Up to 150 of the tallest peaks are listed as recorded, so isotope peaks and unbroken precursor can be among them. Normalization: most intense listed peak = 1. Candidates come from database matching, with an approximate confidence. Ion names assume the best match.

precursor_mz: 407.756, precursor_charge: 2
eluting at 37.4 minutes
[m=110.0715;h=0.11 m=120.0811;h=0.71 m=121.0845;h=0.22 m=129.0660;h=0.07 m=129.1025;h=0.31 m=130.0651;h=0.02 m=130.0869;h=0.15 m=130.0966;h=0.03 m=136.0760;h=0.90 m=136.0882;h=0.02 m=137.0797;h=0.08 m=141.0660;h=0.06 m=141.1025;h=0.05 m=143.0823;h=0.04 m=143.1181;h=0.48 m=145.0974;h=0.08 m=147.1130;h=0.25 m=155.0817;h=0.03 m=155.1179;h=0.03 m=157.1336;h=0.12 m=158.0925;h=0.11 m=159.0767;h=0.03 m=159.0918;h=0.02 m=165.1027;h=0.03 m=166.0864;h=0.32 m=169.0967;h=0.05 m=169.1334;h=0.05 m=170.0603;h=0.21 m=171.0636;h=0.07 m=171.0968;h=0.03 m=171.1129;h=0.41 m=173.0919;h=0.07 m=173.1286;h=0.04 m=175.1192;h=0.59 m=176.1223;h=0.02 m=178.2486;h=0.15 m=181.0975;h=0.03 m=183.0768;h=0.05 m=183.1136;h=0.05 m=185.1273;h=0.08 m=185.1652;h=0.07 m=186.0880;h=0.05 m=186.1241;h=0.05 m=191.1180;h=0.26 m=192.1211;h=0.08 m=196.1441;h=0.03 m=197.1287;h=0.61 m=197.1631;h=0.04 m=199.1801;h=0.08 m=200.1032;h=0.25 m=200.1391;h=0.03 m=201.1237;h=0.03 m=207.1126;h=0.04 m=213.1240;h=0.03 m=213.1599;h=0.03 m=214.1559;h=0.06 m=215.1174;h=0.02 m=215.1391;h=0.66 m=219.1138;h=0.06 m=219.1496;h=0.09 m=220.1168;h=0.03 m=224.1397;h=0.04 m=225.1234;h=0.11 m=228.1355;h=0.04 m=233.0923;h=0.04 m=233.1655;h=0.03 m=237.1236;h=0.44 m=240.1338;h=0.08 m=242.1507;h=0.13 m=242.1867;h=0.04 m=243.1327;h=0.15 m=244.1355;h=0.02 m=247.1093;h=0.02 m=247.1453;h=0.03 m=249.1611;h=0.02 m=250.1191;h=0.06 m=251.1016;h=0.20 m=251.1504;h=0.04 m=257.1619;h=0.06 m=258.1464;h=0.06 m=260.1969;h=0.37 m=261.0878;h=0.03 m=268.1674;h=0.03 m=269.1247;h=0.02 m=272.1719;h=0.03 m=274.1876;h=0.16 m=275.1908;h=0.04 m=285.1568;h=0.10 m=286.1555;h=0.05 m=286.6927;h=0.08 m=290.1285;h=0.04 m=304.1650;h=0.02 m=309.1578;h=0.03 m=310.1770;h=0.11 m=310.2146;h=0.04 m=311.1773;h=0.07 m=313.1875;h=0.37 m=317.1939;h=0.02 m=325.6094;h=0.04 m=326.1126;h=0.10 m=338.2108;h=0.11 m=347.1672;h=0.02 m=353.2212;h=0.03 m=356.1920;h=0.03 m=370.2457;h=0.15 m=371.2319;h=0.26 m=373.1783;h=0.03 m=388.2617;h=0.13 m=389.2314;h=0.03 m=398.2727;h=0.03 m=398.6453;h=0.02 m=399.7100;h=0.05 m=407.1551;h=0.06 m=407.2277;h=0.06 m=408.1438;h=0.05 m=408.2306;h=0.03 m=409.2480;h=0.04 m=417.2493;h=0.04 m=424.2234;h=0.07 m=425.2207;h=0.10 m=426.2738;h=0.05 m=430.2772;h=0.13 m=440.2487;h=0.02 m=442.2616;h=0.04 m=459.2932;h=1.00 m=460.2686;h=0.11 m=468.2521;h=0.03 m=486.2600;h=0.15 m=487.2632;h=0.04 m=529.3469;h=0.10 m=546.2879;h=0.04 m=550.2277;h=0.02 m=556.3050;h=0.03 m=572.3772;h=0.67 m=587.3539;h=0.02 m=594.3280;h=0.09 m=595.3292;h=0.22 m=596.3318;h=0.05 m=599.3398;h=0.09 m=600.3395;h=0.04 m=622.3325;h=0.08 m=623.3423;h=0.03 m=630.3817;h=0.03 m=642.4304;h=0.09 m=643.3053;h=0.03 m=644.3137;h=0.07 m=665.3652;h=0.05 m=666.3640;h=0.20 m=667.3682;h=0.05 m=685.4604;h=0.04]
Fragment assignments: 147.1130 [y1], 260.1969 [y2], 459.2932 [y4], 572.3772 [y5], 286.6927 [y5²⁺], 685.4604 [y6], 243.1327 [b2], 129.1025 [y1-H2O], 130.0869 [y1-NH3], 242.1867 [y2-H2O], 370.2457 [y3-H2O], 371.2319 [y3-NH3], 442.2616 [y4-NH3], 225.1234 [b2-H2O], 338.2108 [b3-H2O], 215.1391 [a2], 313.1875 [int(LAQ)], 426.2738 [int(LLAQ)], 244.1355 [b2+i]
Leading candidate: ELLAQIK, probability 95%
Formula: C37H67N9O11
Intensity explained: 28%
Bond coverage: 5 of 6
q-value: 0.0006
Measured neutral mass: 813.497 Da

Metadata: Sample: Moorella thermoacetica ATCC 39073. Recorded for this sample: strain: ATCC 39073. The digestion used trypsin. The instrument in this experiment was Orbitrap Fusion Lumos; ions were fragmented by HCD.